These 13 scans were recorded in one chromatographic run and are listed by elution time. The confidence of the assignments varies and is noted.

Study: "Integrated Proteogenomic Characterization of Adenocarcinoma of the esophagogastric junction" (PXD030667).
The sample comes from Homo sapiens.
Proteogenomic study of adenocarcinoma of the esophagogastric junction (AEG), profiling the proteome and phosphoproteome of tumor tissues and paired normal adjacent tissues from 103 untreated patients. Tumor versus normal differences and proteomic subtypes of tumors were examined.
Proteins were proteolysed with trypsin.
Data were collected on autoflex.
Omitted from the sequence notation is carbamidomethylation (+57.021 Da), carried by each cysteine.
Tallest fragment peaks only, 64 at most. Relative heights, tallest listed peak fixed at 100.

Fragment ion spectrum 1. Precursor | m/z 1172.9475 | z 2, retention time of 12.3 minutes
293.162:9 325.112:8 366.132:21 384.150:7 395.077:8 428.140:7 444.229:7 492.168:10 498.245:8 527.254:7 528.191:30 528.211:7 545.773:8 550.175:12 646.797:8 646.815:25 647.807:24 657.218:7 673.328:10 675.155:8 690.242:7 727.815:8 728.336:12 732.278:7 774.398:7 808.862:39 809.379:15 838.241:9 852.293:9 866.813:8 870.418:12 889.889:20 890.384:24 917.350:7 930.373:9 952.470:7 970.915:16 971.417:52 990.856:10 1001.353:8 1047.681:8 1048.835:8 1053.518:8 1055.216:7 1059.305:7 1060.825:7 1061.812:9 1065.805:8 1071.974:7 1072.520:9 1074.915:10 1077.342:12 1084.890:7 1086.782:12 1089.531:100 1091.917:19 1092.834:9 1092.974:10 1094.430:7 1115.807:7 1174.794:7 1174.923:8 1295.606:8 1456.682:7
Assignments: -
Interpretation: no confident match

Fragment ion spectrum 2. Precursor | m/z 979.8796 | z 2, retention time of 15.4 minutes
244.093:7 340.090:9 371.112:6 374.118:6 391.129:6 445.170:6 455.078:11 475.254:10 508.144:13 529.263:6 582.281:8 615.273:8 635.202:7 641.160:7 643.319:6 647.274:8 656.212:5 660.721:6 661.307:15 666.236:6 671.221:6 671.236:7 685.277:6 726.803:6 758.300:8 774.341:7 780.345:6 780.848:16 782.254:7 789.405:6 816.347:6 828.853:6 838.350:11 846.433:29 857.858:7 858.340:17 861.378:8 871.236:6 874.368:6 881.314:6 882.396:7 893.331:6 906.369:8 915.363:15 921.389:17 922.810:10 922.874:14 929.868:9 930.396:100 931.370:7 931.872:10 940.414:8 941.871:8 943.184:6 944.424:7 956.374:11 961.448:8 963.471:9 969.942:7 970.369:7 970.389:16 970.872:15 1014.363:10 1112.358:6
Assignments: -
Interpretation: no confident match

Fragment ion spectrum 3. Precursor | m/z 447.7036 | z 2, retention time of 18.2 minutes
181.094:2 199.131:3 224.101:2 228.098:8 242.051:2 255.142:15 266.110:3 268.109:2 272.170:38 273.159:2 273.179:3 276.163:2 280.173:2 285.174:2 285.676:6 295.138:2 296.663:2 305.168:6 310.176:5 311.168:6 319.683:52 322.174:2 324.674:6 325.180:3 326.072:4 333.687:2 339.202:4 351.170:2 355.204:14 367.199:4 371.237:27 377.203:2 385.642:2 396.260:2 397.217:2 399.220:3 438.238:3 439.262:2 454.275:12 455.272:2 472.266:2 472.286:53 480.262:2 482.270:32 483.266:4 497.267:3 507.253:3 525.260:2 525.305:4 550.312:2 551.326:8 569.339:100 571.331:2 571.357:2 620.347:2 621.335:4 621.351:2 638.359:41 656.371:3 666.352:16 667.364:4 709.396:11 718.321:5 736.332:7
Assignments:
272.170,y2+ +PR
371.237,y3+ +V
472.286,y4+ +T
569.339,y5+ +P
285.174,y5++
736.332,y6+ +S[Phospho]
326.072,b3+ +SAS[Phospho]
255.142,y2-NH3+
454.275,y4-H2O+
551.326,y5-H2O+
276.163,y5-H2O++
638.359,y6-H3PO4+
718.321,y6-H2O+
319.683,y6-H3PO4++
709.396,y7-H3PO4+
355.204,y7-H3PO4++
228.098,b3-H3PO4+
525.260,b6-H3PO4+
Interpretation: SAS[Phospho]PTVPR (fairly confident)

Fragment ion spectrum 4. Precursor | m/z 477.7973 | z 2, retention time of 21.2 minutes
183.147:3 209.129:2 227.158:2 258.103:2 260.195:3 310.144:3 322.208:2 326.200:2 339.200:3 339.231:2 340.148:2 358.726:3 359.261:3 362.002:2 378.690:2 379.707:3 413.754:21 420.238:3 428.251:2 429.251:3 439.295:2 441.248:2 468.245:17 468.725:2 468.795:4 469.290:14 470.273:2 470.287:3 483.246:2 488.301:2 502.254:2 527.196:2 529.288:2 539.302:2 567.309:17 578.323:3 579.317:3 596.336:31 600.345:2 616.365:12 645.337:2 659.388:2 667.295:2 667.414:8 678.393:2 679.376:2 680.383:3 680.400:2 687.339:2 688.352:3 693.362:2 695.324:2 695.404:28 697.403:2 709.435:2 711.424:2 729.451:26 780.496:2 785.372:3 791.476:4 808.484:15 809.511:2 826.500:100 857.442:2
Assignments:
260.195,y2+ +LK
359.261,y3+ +V
488.301,y4+ +E
616.365,y5+ +Q
729.451,y6+ +I
826.500,y7+ +P
413.754,y7++
339.231,b3+ +KPI
596.336,b5+ +QE
695.404,b6+ +V
808.484,b7+ +L
470.287,y4-H2O+
711.424,y6-H2O+
209.129,b2-NH3+
322.208,b3-NH3+
578.323,b5-H2O+
579.317,b5-NH3+
339.200,b6-H2O++
791.476,b7-NH3+
780.496,a7+
468.795,precursor-H2O++
469.290,precursor-NH3++
468.245,internal PIQE
567.309,internal PIQEV
Interpretation: KPIQEVLK (confident)

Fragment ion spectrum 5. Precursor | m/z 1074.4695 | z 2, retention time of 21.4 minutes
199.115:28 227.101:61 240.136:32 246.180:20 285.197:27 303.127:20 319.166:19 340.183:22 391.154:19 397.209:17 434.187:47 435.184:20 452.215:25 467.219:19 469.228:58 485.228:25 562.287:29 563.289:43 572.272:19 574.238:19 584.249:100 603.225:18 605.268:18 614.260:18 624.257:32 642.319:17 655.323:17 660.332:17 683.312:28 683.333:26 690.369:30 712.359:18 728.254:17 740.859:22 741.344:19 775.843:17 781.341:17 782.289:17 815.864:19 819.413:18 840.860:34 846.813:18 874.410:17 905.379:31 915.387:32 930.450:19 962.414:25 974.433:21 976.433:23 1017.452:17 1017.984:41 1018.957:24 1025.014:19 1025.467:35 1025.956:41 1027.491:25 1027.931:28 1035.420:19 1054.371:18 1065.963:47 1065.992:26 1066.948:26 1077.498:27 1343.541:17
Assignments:
319.166,y3+ +GDK
434.187,y4+ +D
562.287,y5+ +K
690.369,y6+ +K
819.413,y7+ +E
1077.498,y9+ +EE
1025.956,y18++
227.101,b2+ +PE
340.183,b3+ +I
469.228,b4+ +E
584.249,b5+ +D
683.333,b6+ +V
915.387,b16++
930.450,y8-H2O+
1017.452,y18-NH3++
655.323,a6+
1065.963,precursor-NH3++
Interpretation: PEIEDVGSDEEEEKKDGDK (fairly confident)

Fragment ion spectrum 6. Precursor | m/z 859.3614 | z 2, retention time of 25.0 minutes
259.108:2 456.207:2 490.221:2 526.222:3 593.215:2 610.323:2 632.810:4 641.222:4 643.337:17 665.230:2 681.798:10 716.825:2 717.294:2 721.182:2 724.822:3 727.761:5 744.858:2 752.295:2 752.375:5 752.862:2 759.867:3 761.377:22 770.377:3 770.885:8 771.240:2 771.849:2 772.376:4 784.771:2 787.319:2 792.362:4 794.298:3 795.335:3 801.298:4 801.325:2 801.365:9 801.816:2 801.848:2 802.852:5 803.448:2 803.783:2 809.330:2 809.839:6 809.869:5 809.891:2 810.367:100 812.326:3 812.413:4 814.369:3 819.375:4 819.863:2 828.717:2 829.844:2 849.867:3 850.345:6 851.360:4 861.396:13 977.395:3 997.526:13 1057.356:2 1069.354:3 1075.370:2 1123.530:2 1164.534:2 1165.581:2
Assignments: -
Interpretation: unassigned

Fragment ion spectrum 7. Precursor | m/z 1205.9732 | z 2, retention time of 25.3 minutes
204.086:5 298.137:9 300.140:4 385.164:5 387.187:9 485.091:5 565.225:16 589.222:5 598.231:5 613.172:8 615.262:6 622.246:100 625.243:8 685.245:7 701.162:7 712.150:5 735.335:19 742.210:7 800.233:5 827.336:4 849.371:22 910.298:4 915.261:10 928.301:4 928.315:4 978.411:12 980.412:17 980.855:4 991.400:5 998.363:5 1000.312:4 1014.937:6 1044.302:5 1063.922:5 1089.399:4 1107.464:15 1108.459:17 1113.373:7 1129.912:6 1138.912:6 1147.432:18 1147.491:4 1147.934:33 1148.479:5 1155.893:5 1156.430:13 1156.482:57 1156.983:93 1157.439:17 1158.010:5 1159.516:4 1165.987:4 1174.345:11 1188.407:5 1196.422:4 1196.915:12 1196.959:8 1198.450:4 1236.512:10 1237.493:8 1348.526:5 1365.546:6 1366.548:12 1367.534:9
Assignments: -
Interpretation: unassigned

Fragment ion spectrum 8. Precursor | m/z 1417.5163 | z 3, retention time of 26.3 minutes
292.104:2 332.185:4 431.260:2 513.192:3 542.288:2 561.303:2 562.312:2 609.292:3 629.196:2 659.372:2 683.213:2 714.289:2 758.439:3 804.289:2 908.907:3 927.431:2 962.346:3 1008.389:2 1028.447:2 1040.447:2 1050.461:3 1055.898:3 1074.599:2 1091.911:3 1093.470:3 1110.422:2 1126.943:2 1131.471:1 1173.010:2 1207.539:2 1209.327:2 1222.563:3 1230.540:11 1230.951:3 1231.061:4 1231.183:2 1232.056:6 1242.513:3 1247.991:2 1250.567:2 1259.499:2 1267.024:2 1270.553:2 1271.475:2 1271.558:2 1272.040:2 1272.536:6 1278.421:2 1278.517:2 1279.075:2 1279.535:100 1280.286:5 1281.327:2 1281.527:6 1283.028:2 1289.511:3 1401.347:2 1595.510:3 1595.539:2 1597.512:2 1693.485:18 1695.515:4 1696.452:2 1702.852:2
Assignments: -
Interpretation: not identified

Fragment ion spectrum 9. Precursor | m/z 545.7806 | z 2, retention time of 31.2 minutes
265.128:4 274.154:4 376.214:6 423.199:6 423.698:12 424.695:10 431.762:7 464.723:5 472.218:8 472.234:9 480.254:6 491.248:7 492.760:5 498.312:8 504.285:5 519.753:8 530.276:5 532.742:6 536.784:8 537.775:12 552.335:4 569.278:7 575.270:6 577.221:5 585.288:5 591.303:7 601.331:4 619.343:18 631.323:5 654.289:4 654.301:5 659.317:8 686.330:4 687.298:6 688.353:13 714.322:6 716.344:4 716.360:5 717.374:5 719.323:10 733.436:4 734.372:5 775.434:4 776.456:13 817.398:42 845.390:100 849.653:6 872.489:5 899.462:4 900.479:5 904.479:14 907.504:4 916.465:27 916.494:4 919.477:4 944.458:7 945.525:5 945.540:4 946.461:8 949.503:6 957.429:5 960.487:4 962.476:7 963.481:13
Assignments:
619.343,y5+
775.434,y6+ +R
904.479,y7+ +E
472.234,b3+ +WER
569.278,b4+ +P
716.344,b5+ +F
845.390,b6+ +E
423.199,b6++
944.458,b7+ +V
504.285,y4-H2O+
601.331,y5-H2O+
688.353,a5+
817.398,a6+
916.465,a7+
536.784,precursor-H2O++
Interpretation: WERPFEVK (fairly confident)

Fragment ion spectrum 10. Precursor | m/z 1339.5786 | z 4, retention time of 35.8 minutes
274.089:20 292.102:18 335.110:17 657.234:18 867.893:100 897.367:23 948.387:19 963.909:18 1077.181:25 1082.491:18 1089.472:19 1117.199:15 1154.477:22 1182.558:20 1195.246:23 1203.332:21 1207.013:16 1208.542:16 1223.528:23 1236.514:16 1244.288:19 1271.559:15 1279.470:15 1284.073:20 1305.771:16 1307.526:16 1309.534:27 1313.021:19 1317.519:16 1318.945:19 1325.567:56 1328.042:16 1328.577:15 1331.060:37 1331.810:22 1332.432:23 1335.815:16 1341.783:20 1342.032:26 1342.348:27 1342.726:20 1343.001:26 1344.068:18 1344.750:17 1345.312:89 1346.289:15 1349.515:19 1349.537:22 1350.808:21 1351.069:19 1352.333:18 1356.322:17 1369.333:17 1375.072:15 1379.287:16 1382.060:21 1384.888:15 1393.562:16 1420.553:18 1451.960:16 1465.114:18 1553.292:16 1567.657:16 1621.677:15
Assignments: -
Interpretation: no confident match

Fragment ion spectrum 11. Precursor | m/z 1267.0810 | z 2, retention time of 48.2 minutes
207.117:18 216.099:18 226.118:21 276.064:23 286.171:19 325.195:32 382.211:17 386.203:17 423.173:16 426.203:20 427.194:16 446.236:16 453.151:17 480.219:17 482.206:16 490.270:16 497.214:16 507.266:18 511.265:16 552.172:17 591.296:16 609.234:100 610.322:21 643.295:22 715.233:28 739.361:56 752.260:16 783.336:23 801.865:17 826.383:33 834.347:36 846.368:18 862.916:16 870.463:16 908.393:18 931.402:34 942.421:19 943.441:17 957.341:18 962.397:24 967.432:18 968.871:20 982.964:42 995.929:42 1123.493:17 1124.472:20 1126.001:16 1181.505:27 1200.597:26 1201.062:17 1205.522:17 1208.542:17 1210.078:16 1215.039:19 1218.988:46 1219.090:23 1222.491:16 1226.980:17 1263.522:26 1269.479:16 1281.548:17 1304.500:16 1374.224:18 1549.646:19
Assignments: -
Interpretation: no confident match

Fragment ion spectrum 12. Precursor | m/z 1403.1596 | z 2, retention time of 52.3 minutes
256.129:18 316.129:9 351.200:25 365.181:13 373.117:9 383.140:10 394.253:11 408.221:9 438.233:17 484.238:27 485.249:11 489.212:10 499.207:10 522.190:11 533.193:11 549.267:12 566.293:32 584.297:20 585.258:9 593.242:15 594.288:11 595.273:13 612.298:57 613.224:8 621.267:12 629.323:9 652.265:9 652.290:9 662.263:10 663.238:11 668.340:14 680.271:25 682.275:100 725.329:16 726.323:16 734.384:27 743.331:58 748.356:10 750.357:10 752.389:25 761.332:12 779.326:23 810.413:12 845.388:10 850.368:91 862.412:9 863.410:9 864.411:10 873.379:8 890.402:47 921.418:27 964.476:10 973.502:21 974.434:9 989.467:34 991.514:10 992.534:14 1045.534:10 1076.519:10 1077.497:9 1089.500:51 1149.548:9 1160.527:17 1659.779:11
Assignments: -
Interpretation: unassigned

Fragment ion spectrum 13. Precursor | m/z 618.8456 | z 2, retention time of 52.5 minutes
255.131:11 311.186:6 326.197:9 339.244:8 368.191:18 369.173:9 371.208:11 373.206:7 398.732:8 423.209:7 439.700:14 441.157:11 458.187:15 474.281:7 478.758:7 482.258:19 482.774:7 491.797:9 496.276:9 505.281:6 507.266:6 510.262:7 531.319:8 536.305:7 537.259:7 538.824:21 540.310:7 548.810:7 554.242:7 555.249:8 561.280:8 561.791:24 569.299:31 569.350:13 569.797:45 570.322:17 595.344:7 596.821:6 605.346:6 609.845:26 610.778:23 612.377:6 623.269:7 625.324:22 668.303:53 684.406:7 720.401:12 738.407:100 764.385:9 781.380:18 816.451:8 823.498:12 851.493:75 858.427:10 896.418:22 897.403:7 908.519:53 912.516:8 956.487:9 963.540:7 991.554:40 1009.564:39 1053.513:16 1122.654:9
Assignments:
625.324,y4+
738.407,y5+ +L
851.493,y6+ +L
908.519,y7+ +G
1009.564,y8+ +T
505.281,y8++
720.401,y5-H2O+
991.554,y8-H2O+
496.276,y8-H2O++
311.186,b3-H2O+
609.845,precursor-H2O++
Interpretation: ARTGLLRIT[Phospho]R (doubtful) or ART[Phospho]GLLRITR (doubtful)